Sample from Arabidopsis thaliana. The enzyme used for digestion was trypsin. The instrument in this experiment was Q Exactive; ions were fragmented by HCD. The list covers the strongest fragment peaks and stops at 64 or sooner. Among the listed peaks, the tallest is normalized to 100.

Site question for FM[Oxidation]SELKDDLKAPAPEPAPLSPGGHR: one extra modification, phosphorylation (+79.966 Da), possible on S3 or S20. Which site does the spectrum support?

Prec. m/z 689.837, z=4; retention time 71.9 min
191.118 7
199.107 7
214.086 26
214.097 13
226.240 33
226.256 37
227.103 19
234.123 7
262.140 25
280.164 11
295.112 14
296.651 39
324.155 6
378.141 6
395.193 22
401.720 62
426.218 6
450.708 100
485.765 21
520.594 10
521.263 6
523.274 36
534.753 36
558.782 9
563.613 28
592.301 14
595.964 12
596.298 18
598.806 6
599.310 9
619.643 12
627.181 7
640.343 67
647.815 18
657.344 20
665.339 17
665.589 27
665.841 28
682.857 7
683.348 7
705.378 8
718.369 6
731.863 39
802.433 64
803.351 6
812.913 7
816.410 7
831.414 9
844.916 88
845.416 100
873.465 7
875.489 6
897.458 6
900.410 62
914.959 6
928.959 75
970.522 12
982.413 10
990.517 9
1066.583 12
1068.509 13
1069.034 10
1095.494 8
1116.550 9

Ion(s) y8^2 at 450.708, b15^2 at 844.916 and b17^2 at 928.959: match for S20, no match for S3. The answer is S20, corresponding to FM[Oxidation]SELKDDLKAPAPEPAPLS[Phospho]PGGHR.

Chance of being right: 0.99
Assignments: b15^2 13C 845.416; y8^2 450.708; b15^2 844.916; b17^2 928.959; y8-98 802.433; y8-98^2 401.720; y8 900.410; b13^2 731.863; y6-98^2 296.651; y10^2 534.753; y5 523.274; b15^3 563.613; precursor-98^4 13C2 665.841; precursor-98^4 13C 665.589; y5^2 262.140; internal-PAPE 395.193; y10-98^2 485.765; internal-PE 227.103; b16^3 13C 596.298; b11^2 647.815; precursor-98^4 665.339; b2 295.112; y17^3 592.301; y10 1068.509; b16^3 595.964; b17^3 619.643; y10-98 970.522; b14^3 520.594; b8 982.413; y16^2 831.414; y7-98 705.378; b9 1095.494; y14-98^2 682.857; internal-PE-28 199.107; y9-98 873.465; y15-98^2 718.369; y7 803.351; internal-PLS[Phospho] 378.141; internal-PEP 324.155; y4 426.218; y12-98^2 598.806